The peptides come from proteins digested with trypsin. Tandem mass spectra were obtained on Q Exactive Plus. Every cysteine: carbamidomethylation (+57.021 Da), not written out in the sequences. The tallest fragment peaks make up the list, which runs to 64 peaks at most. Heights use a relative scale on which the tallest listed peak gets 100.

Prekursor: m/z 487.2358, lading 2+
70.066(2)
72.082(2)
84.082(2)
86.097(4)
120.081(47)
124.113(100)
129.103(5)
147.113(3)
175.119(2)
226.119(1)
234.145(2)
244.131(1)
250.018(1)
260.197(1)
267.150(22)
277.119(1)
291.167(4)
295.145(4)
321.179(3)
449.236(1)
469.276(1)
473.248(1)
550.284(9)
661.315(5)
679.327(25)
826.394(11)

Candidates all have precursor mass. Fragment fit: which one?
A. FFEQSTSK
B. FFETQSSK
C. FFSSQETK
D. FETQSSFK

Select B (FFETQSSK). For the b and y ions, the match counts are 6 for A, 8 for B, 4 for C and 3 for D.

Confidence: high
Annotation: 120.081 Imm-F; 679.327 y6; 267.150 a2; 826.394 y7; 550.284 y5; 661.315 y6-H2O; 129.103 y1-H2O; 295.145 b2; 147.113 y1; 321.179 y3; 84.082 Imm-K-NH3; 234.145 y2; 449.236 y4; 277.119 FE internal